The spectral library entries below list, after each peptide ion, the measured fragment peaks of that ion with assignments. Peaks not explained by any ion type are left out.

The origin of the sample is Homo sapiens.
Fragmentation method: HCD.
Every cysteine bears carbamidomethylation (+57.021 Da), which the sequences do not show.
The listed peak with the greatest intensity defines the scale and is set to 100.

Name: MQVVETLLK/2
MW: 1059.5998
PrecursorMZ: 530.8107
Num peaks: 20
129.103 5 y(1)-H2O+
130.087 3 y(1)-NH3+
147.114 14 y(1)+
228.135 4 int QV
229.120 4 int VE
243.080 26 b(2)-NH3+
260.107 86 b(2)+
260.198 4 y(2)+
312.158 5 int VET-H2O
330.166 4 int VET
359.175 18 b(3)+
373.281 6 y(3)+
429.236 6 int VVET
456.283 18 y(8)-H2O++
474.333 24 y(4)+
603.376 25 y(5)+
702.443 62 y(6)+
801.509 100 y(7)+
912.548 23 y(8)-NH3+
929.571 13 y(8)+
Confidence: confident

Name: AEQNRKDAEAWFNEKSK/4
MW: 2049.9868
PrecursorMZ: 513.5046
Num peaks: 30
120.081 100 imm. F
129.102 32 y(1)-H2O+
159.092 72 imm. W
173.092 47 a(2)+
201.087 33 b(2)+
234.144 18 y(2)+
262.117 5 int FN
362.240 22 y(3)+
376.699 13 y(6)++
421.708 16 b(7)++
448.716 6 b(8)-NH3++
457.227 19 b(8)++
473.273 5 y(4)-H2O+
491.279 27 y(4)+
509.248 18 precursor-NH3++++
521.746 6 b(9)++
548.758 11 b(10)-NH3++
557.269 44 b(10)++
574.951 6 y(14)+++
587.311 6 y(5)-H2O+
588.297 25 y(5)-NH3+
605.324 73 y(5)+
617.643 19 y(15)+++
650.303 36 b(11)++
660.655 5 y(16)+++
735.364 18 y(6)-NH3+
752.393 50 y(6)+
913.443 13 b(8)+
938.472 7 y(7)+
1009.507 5 y(8)+
Confidence: confident

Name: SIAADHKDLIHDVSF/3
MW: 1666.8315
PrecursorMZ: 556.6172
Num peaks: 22
110.071 8 imm. H
120.080 16 imm. F
166.085 14 y(1)+
173.128 100 a(2)+
201.122 19 b(2)+
253.093 5 int DH
253.117 12 y(2)+
272.159 3 b(3)+
395.165 3 int AADH
601.316 2 b(11)++
604.271 6 y(5)+
605.811 6 y(10)++
658.829 8 b(12)++
663.326 4 y(11)++
698.844 4 y(12)++
708.364 4 b(13)++
725.350 4 y(13)-H2O++
734.361 34 y(13)++
742.882 2 b(14)-H2O++
751.882 2 b(14)++
945.455 2 y(8)+
1073.560 3 y(9)+
Confidence: confident

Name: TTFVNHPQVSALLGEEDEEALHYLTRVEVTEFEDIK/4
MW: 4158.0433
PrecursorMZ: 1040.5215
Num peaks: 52
120.080 31 imm. F
129.102 30 y(1)-H2O+
130.086 39 y(1)-NH3+
147.112 42 y(1)+
159.076 13 int SA
175.107 34 a(2)+
187.071 22 int GE
203.102 39 b(2)+
226.118 23 int PQ
252.108 14 int NH
260.196 99 y(2)+
325.186 16 int PQV
332.159 34 b(3)-H2O+
375.222 28 y(3)+
392.144 13 int FED
483.255 14 int PQVSA
504.264 19 y(4)+
547.273 39 b(10)-H2O++
556.279 28 b(10)++
582.791 46 b(11)-H2O++
591.797 24 b(11)++
651.333 28 y(5)+
672.344 31 a(6)+
700.339 59 b(6)+
871.452 23 y(14)++
881.418 21 y(7)+
917.766 17 y(23)+++
925.450 18 b(8)+
939.980 44 y(15)++
962.481 14 y(8)-H2O+
980.493 21 y(8)+
996.522 28 y(16)++
1024.519 33 b(9)+
1093.543 19 b(29)+++
1096.565 23 y(18)++
1111.547 23 b(10)+
1161.084 32 y(19)++
1164.575 34 b(11)-H2O+
1182.586 100 b(11)+
1210.087 18 y(20)-NH3++
1218.602 29 y(20)++
1267.676 13 a(12)+
1283.117 24 y(21)++
1283.615 45 y(21)++ M+1
1295.671 98 b(12)+
1300.626 20 b(34)+++
1319.646 17 y(34)+++
1367.136 19 y(23)-H2O++
1376.147 100 y(23)++
1408.753 33 b(13)+
1432.690 34 y(24)++
1741.895 14 y(14)+
Confidence: confident